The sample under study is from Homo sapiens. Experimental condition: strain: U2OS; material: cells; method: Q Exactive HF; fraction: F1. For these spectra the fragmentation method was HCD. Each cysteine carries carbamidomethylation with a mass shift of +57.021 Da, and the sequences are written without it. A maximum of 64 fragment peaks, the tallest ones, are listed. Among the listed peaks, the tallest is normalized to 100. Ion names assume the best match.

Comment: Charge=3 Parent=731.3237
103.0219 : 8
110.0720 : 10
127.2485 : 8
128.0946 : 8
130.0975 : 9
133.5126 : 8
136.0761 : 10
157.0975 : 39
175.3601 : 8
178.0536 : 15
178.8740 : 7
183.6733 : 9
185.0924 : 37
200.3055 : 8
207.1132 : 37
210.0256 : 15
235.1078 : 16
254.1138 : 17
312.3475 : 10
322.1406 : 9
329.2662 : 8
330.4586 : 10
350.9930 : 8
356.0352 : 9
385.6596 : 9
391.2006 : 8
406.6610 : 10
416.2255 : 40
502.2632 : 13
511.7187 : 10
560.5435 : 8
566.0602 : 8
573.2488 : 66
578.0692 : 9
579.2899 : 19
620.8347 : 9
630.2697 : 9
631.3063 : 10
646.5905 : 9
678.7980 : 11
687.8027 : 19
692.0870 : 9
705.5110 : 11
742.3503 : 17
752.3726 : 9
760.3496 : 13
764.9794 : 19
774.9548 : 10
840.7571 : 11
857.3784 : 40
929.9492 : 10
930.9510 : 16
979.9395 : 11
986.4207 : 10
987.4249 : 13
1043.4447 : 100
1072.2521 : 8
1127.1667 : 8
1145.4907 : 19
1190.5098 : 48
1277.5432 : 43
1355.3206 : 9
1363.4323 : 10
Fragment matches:
| m/z | ion |
|---|---|
| 136.0761 | Imm-Y |
| 416.2255 | y4 |
| 579.2899 | y5 |
| 630.2697 | y11-18^2+ |
| 678.7980 | y12-18^2+ |
| 687.8027 | y12^2+ |
| 742.3503 | y6 |
| 857.3784 | y7 |
| 986.4207 | y8 |
| 987.4249 | y8 13C |
| 1043.4447 | y9 |
| 1190.5098 | y10 |
| 1277.5432 | y11 |
Ranked matches:
1. RCEERSPSFGEDYYGPSR: very strong
Modified residues: only the fixed ones
Calculated mass: 2190.9389 Da
Matched intensity: 37%
Protein match: Dual specificity protein kinase CLK3 (CLK3, P49761)
Location: 71-88
Species: Homo sapiens
Observed mass: 2190.949 Da
Residues whose order the peaks leave open: R1-S6, G15-R18